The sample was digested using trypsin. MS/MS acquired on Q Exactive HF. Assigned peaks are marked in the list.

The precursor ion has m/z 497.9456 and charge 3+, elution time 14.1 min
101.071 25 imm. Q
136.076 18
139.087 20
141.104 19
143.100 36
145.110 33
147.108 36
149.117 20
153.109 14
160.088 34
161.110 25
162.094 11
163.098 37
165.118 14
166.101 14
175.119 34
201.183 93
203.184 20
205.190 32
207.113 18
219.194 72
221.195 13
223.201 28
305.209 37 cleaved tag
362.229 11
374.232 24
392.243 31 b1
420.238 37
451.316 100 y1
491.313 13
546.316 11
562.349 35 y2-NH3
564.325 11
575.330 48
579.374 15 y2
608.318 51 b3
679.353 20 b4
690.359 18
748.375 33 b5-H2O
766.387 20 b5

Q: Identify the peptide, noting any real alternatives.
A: [+304.2054]-STDASFQK[+304.2054] (almost certain)

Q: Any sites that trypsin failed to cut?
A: No, none.

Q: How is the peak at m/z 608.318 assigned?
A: m/z: 608.318 | Ion: b3 | Description: the first 3 residues (STD), charge 1+

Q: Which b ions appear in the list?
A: b1, b3, b4 and b5.